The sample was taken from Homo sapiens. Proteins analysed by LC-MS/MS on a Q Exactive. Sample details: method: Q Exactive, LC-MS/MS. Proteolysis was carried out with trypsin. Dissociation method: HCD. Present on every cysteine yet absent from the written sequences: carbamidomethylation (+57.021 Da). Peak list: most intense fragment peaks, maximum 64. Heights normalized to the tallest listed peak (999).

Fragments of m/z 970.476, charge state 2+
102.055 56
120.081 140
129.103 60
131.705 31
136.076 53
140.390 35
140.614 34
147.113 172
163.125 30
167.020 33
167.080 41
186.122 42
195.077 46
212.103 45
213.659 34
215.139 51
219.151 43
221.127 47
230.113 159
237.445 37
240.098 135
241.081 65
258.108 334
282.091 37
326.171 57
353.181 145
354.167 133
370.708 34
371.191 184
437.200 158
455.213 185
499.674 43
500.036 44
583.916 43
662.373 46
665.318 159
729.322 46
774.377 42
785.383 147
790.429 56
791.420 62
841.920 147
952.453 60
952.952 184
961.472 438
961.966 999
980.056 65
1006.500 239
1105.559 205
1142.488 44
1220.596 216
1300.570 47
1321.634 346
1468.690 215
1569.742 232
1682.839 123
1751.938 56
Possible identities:
- QEITFTDVSEQLMRDK | 0.99
Calculated monoisotopic mass: 1938.9357 Da | Explained intensity: 75% | Organism: Homo sapiens | Neutral mass: 1938.937 Da | Stretches of unproven order: Q1-E2, S9-E10, L12-D15
Annotation: 961.966 = precursor-NH3²⁺; 961.472 = precursor-H2O²⁺; 1321.634 = y_11; 258.108 = b_2; 1006.500 = y_8; 1569.742 = y_13; 1220.596 = y_10; 1468.690 = y_12; 1105.559 = y_9; 455.213 = b_4-NH3; 371.191 = b_3; 147.113 = y_1; 230.113 = a_2; 841.920 = y_14²⁺; 785.383 = y_13²⁺; 353.181 = b_3-H2O; 120.081 = Imm-F; 240.098 = b_2-H2O; 354.167 = b_3-NH3; 1682.839 = y_14; 241.081 = b_2-NH3; 129.103 = y_1-H2O; 102.055 = Imm-E; 790.429 = y_6; 215.139 = IT internal; 662.373 = y_5